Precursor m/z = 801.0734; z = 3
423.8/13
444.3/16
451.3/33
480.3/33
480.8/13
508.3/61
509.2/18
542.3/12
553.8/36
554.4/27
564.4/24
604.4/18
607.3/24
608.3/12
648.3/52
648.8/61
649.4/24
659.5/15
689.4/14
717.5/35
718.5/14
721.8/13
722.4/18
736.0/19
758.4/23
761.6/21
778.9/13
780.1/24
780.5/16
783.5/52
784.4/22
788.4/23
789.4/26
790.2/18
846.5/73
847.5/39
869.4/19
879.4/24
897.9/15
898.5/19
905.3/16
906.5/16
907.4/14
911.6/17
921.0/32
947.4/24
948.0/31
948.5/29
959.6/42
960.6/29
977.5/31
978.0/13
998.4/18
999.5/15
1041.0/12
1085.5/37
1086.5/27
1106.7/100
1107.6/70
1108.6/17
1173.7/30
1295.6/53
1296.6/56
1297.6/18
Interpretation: [+304.2071]-ADLLELM[+15.9949]PLSEDFVWM[+15.9949]R (0.99)
Modifications: a TMTpro tag on the N-terminus, oxidation on M7 and oxidation on M16; Calculated mass: 2400.2030 Da; Precursor mass error: -1.9 ppm; Share of listed intensity explained: 47%; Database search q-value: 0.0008; Species: Homo sapiens; Measured neutral mass: 2400.198 Da; Residues whose order the peaks leave open: A1-L3, P8-L9, D12-F13, M16-R17
Assignments:
423.8/13 (?)
444.3/16 (?)
451.3/33 (?)
480.3/33 (?)
480.8/13 (?)
508.3/61 (y3)
509.2/18 (y3 13C)
542.3/12 (?)
553.8/36 (?)
554.4/27 (?)
564.4/24 (?)
604.4/18 (b3)
607.3/24 (y4)
608.3/12 (y4 13C)
648.3/52 (y10++)
648.8/61 (?)
649.4/24 (?)
659.5/15 (?)
689.4/14 (?)
717.5/35 (b4)
718.5/14 (b4 13C)
721.8/13 (y11++)
722.4/18 (?)
736.0/19 (?)
758.4/23 (?)
761.6/21 (?)
778.9/13 (y12++)
780.1/24 (?)
780.5/16 (?)
783.5/52 (?)
784.4/22 (?)
788.4/23 (?)
789.4/26 (?)
790.2/18 (?)
846.5/73 (b5)
847.5/39 (b5 13C)
869.4/19 (y6)
879.4/24 (?)
897.9/15 (?)
898.5/19 (b13++)
905.3/16 (?)
906.5/16 (?)
907.4/14 (?)
911.6/17 (?)
921.0/32 (?)
947.4/24 (?)
948.0/31 (b14++)
948.5/29 (?)
959.6/42 (b6)
960.6/29 (b6 13C)
977.5/31 (?)
978.0/13 (?)
998.4/18 (y7)
999.5/15 (?)
1041.0/12 (b15++)
1085.5/37 (y8)
1086.5/27 (y8 13C)
1106.7/100 (b7)
1107.6/70 (b7 13C)
1108.6/17 (?)
1173.7/30 (?)
1295.6/53 (y10)
1296.6/56 (?)
1297.6/18 (?)

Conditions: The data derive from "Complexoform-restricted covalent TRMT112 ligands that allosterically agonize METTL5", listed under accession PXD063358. Derived from Homo sapiens. Digestion of the proteins employed trypsin. Method used for fragmentation: CID. Fragment masses are of low resolution, good to about 0.5 m/z.